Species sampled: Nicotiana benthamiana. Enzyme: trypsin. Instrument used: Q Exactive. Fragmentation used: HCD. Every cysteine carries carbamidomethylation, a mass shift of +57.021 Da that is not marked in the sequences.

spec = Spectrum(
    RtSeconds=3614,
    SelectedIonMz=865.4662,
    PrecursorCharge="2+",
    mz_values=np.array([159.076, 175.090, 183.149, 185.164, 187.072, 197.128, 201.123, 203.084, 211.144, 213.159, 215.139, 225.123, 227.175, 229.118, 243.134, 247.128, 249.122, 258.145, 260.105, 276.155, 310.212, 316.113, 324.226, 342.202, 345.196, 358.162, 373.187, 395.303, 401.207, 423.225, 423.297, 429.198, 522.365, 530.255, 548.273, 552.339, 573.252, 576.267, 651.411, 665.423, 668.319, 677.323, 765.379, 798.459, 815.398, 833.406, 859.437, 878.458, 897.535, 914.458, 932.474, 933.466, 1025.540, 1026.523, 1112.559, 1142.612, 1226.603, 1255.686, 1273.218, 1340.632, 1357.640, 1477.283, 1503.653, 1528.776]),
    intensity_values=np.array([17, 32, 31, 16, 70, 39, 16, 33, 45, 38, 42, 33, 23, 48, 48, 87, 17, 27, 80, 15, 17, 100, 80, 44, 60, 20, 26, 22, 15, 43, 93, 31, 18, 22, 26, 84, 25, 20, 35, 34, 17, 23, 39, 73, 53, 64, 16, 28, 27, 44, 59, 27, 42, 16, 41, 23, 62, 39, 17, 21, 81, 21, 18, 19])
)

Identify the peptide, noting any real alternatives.
1. GEELFTGVVPILVELD, 99%

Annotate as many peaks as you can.
247.128: y2+ +LD | 798.459: y7+ | 897.535: y8+ +V | 187.072: b2+ +GE | 316.113: b3+ +E | 429.198: b4+ +L | 576.267: b5+ +F | 677.323: b6+ +T | 833.406: b8+ +GV | 932.474: b9+ +V | 1142.612: b11+ +PI | 1255.686: b12+ +L | 229.118: y2-H2O+ | 358.162: y3-H2O+ | 815.398: b8-H2O+ | 914.458: b9-H2O+ | 159.076: a2+ | 401.207: a4+ | 548.273: a5+ | 258.145: int(TGV) | 310.212: int(VPI) | 324.226: int(PIL) | 342.202: int(LVE) | 423.297: int(VPIL) | 552.339: int(PILVE) | 665.423: int(PILVEL)

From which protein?
Green fluorescent protein (GFP, P42212, Aequorea victoria), residues 4 to 19 (not unique: other genes encoding it, 1).